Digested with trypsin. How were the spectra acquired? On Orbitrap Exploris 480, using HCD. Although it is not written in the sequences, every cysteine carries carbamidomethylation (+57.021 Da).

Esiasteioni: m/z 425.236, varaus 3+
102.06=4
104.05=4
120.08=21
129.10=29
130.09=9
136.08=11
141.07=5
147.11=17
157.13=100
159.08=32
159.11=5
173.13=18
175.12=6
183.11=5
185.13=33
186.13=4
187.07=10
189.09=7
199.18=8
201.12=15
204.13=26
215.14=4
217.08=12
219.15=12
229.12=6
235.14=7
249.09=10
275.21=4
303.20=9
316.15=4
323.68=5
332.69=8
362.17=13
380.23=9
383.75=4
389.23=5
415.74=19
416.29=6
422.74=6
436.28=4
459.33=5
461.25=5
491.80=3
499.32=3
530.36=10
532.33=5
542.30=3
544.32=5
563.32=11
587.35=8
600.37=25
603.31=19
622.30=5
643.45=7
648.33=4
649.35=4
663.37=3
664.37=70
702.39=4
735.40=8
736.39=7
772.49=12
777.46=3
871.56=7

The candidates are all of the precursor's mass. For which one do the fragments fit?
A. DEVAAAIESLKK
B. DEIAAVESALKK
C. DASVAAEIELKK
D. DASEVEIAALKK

DASEVEIAALKK, labeled D. Ion matches (b and y): 2 for A, 3 for B, 5 for C and 10 for D.

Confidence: 99%
Matched peaks:
159.08,a2
129.10,y1-H2O
147.11,y1
772.49,y7
187.07,b2
530.36,y5
130.09,y1-NH3
643.45,y6
871.56,y8
459.33,y4
544.32,y10²⁺
102.06,imm E
436.28,y8²⁺
275.21,y2
491.80,y9-H2O²⁺
Further peaks fit a co-eluting peptide: ALTM(ox)LVGK/2 at m/z 424.75, with b2 185.13, y2 204.13, y3 303.20, y5 563.32, y6 664.37, b7 702.39, y7 777.46